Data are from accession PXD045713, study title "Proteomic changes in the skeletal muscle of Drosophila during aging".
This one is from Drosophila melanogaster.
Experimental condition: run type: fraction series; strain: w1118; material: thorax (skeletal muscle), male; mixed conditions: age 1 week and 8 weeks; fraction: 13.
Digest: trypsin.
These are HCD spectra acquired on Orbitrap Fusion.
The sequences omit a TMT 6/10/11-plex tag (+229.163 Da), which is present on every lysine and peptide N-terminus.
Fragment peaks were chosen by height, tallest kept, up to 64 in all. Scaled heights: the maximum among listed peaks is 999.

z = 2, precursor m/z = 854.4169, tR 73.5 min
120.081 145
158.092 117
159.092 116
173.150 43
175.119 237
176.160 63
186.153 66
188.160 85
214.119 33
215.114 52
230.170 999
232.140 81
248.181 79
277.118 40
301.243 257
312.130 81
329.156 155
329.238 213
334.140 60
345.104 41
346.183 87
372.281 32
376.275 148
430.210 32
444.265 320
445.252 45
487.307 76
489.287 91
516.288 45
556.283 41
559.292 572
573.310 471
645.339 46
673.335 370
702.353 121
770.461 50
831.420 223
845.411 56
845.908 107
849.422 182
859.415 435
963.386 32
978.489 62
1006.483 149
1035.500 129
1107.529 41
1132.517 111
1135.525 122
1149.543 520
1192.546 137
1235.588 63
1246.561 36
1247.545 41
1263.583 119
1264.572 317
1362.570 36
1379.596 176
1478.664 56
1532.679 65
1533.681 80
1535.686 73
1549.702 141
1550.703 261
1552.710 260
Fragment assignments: 175.119 y1; 232.140 y2; 346.183 y3; 445.252 y4; 516.288 y5; 573.310 y6; 702.353 y7; 849.422 y8; 1035.500 y9; 1149.543 y10; 1264.572 y11; 1379.596 y12; 329.238 b1; 444.265 b2; 559.292 b3; 673.335 b4; 859.415 b5; 1006.483 b6; 1135.525 b7; 1192.546 b8; 1263.583 b9; 158.092 y1-NH3; 215.114 y2-NH3; 329.156 y3-NH3; 556.283 y6-NH3; 1132.517 y10-NH3; 1247.545 y11-NH3; 1362.570 y12-NH3; 1246.561 b9-NH3; 301.243 a1; 645.339 a4; 831.420 a5; 978.489 a6; 1107.529 a7; 1235.588 a9; 845.411 precursor-H2O 2+; 845.908 precursor-NH3 2+; 214.119 internal VN; 277.118 internal FE; 334.140 internal FEG; 345.104 internal DDN; 120.081 immonium F; 159.092 immonium W; 230.170 tag ion
First choice: VDDNWFEGAVNGR (confident, 99%)
Formula: C72[13C]4H111N20[15N]O24; Matched intensity: 81%; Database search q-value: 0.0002; Protein: Endophilin-A (EndoA, Q8T390)